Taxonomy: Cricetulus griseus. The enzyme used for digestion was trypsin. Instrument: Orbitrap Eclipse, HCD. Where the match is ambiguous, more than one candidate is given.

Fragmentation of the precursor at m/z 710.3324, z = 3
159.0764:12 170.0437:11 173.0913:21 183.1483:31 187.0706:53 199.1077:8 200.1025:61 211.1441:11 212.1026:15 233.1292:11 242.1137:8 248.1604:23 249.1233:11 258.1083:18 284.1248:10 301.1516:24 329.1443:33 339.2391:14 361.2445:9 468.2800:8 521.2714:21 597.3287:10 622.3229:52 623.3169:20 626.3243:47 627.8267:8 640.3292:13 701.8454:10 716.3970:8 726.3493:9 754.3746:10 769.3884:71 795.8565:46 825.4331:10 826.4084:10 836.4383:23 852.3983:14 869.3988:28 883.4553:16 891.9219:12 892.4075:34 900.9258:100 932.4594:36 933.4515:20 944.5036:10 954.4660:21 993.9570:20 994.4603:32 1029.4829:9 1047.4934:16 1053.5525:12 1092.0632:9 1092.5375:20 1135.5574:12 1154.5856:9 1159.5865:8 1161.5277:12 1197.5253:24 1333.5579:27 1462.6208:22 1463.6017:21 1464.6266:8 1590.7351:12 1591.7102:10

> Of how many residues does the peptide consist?
19 residues in total.

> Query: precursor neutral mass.
By the relation M = (m/z − 1.00728) × 3, M is 2127.975 Da.

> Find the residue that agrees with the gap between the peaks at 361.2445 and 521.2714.
The residue mass of cysteine (C) with carbamidomethylation is 160.0306, which matches the gap of 160.0269.

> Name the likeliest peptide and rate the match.
AAGEPIKEGDNDYFTC(+57.02)ITK [99%]

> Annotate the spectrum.
159.0764 [int(GE-CO)] | 183.1483 [int(PI-CO)] | 187.0706 [int(GE)] | 200.1025 [b3] | 211.1441 [int(PI)] | 248.1604 [y2] | 249.1233 [int(FT)] | 258.1083 [int(AGE)] | 284.1248 [int(GEP)] | 301.1516 [a4] | 329.1443 [b4] | 339.2391 [int(PIK)] | 361.2445 [y3] | 468.2800 [int(EPIK)] | 521.2714 [y4] | 622.3229 [y5] | 640.3292 [int(PIKEGD)] | 769.3884 [y6] | 795.8565 [y13++] | 852.3983 [y14++] | 891.9219 [y15-H2O++] | 892.4075 [y15-NH3++] | 900.9258 [y15++] | 932.4594 [y7] | 993.9570 [y17++] | 994.4603 [y17++ iso1] | 1029.4829 [y18++] | 1047.4934 [y8] | 1161.5277 [y9] | 1197.5253 [b12] | 1333.5579 [y11] | 1462.6208 [y12] | 1591.7102 [b15-NH3]